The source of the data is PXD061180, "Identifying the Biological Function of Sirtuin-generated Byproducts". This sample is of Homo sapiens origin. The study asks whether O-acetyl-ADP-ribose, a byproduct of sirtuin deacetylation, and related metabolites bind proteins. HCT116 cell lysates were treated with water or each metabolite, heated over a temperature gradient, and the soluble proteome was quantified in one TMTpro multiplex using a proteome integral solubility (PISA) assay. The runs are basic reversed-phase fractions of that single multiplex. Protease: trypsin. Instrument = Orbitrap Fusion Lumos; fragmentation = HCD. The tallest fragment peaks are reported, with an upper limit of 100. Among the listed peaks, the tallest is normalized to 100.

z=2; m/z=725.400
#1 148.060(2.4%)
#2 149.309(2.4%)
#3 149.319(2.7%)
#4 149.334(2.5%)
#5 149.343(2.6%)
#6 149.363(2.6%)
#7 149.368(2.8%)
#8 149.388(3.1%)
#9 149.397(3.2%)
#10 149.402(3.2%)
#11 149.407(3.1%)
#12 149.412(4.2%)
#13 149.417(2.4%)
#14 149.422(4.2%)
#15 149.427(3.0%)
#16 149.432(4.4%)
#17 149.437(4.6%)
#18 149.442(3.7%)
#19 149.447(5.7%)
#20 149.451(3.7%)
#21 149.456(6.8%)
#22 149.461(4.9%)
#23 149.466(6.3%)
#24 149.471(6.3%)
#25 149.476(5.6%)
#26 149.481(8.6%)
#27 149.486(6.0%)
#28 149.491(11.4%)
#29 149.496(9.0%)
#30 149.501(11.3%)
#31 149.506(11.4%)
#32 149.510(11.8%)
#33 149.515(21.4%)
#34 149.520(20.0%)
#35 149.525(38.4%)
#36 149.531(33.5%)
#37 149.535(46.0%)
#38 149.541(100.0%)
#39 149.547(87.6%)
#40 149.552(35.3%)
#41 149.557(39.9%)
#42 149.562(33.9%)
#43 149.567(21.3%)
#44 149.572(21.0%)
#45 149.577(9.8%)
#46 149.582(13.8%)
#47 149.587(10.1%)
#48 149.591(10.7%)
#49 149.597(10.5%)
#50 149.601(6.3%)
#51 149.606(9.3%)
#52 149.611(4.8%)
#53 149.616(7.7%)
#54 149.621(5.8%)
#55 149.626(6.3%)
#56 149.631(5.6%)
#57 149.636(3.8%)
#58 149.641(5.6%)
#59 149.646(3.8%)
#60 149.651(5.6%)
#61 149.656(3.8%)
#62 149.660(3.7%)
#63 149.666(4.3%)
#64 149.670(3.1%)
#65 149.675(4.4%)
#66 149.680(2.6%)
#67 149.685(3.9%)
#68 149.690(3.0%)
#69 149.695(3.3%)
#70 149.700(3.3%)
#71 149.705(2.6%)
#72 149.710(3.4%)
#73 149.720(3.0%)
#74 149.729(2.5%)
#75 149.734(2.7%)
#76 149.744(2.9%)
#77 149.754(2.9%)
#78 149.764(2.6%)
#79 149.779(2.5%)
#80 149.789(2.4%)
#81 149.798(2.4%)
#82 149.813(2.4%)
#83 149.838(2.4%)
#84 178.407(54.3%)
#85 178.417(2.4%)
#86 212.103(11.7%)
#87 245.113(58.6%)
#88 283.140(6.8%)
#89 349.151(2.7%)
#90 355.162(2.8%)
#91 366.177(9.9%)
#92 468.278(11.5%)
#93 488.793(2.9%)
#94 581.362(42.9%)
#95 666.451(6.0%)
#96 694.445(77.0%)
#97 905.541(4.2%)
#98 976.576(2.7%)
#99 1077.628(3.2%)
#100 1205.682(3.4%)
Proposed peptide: (tmtpro)-YLIPNATQPE
Match probability: 99%
Modified residues: a TMTpro tag on the N-terminus
Formula: C60[13C]7H105N13[15N]2O20
Bond coverage: 8 of 9
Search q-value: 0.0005
Protein: 14-3-3 protein beta/alpha (YWHAB, P31946)
Protein positions: 106-115
Organism: Homo sapiens
Peptide ends: one end was not made by the enzyme
Order not fixed by the main ion series: P4-N5
Interpreted peaks:
| m/z | ion |
|---|---|
| 148.060 | y1 |
| 245.113 | y2 |
| 468.278 | b1 |
| 581.362 | b2 |
| 694.445 | b3 |
| 905.541 | b5 |
| 976.576 | b6 |
| 1077.628 | b7 |
| 1205.682 | b8 |
| 355.162 | y3-H2O |
| 666.451 | a3 |